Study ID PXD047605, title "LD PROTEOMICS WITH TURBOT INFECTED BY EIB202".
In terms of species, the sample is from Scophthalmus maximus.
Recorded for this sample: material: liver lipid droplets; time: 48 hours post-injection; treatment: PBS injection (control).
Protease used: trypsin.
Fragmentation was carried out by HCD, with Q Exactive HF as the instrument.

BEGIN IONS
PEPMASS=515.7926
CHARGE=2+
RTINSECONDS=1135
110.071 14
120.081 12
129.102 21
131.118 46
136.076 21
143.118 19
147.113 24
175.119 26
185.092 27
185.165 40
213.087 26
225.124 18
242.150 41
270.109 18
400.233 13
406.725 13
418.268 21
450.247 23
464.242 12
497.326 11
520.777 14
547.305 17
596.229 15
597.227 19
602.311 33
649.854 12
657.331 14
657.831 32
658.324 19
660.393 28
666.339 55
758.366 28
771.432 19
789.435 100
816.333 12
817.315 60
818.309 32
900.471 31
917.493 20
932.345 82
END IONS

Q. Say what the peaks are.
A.
147.11,y1 +K
418.27,y4 +GTI
547.31,y5 +E
660.39,y6 +L
789.44,y7 +E
917.49,y8 +Q
242.15,b2 +LQ
129.10,y1-18
771.43,y7-18
900.47,y8-17
450.25,y8-18^2+
225.12,b2-17

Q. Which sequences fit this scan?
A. LQELEGTIK
Est. probability: 0.99

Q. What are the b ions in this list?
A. b2.